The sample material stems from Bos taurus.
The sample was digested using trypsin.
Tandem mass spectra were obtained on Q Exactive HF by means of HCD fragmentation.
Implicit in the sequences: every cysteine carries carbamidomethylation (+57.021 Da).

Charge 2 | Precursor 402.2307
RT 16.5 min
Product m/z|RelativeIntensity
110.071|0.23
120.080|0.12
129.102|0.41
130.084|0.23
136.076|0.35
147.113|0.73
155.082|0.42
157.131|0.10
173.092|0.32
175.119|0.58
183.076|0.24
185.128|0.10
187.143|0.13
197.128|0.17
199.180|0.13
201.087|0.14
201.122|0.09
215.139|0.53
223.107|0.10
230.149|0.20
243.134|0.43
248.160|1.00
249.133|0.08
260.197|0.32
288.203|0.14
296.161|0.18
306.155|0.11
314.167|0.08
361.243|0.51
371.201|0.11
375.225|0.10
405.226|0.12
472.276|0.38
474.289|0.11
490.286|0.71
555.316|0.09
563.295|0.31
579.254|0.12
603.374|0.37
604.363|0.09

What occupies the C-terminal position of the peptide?
K = lysine.

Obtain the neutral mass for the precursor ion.
From (m/z − 1.00728) × 2 we get 802.447 Da.

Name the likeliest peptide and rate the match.
EALEITK (prob. 0.99)

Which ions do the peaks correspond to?
129.102: y1-H2O
130.084: y1-NH3
147.113: y1
173.092: a2
183.076: b2-H2O
185.128: internal AL
187.143: internal IT-CO
197.128: internal IT-H2O
201.087: b2
215.139: internal IT
230.149: y2-H2O
243.134: internal LE
248.160: y2
296.161: b3-H2O
314.167: b3
361.243: y3
472.276: y4-H2O
490.286: y4
603.374: y5

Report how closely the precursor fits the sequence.
That is an error of +4.0 ppm, since the calculated m/z is 402.2291.

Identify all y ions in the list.
y1, y2, y3, y4 and y5.

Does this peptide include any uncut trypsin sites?
None were missed.